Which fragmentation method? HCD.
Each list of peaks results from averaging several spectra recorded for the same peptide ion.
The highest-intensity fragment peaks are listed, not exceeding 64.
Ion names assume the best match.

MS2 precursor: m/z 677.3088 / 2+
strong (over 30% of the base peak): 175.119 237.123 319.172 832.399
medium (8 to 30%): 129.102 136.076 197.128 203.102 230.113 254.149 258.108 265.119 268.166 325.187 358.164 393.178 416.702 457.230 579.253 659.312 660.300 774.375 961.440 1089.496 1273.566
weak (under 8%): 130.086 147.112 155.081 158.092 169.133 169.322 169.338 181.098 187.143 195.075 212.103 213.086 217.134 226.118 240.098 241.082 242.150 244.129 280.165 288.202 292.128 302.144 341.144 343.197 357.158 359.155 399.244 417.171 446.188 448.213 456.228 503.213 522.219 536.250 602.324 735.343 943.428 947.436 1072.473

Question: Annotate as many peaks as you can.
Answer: immonium Y (136.08), int. PG (155.08), y1-NH3+ (158.09), y1+ (175.12), int. QE-CO (230.11), a2+ (237.12), int. QE-H2O (240.10), int. PGV (254.15), int. QE (258.11), b2+ (265.12), int. YQ (292.13), b3+ (393.18), y8++ (416.70), y4+ (448.21), b4+ (522.22), y10-H2O++ (536.25), y5+ (579.25), y7+ (735.34), y8+ (832.40), y9-H2O+ (943.43), y9+ (961.44), y10-NH3+ (1072.47), y10+ (1089.50)

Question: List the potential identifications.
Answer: TYQEPGVMSADR
Reliability: 99%

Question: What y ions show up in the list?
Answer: y1, y4, y5, y7, y8, y9 and y10.